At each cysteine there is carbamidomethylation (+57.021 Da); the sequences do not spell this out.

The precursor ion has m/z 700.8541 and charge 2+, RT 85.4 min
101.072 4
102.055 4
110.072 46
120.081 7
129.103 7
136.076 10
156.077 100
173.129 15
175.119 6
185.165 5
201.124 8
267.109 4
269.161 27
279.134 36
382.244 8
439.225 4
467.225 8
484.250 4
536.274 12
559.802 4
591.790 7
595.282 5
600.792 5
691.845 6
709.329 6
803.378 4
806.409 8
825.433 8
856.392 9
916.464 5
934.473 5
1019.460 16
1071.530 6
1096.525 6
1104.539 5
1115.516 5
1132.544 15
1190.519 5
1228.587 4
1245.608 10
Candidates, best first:
1. SLEHQNFYLLH (confidence 99%)
Modifications: none
Formula: C65H93N17O18
Error: +3.7 ppm
Cleavages seen: 9 of 10
From protein: 5'-3' exoribonuclease 1 (XRN1, P22147)
Location: 239-249
Species: Saccharomyces cerevisiae
Precursor neutral mass: 1399.694 Da
Termini: one end was not made by the enzyme
Peak identities: 156.077 [y1]; 269.161 [y2]; 382.244 [y3]; 806.409 [y6]; 934.473 [y7]; 1071.530 [y8]; 536.274 [y8++]; 600.792 [y9++]; 201.124 [b2]; 467.225 [b4]; 595.282 [b5]; 709.329 [b6]; 856.392 [b7]; 1019.460 [b8]; 1132.544 [b9]; 1245.608 [b10]; 591.790 [y9-H2O++]; 1115.516 [b9-NH3]; 1228.587 [b10-NH3]; 173.129 [a2]; 1104.539 [a9]; 691.845 [precursor-H2O++]; 267.109 [int(EH)]; 101.072 [immonium Q]; 102.055 [immonium E]; 110.072 [immonium H]; 120.081 [immonium F]; 136.076 [immonium Y]

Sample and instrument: The biological source of the sample is Saccharomyces cerevisiae. The proteins were cleaved with trypsin. MS/MS on Q Exactive, fragmentation by HCD.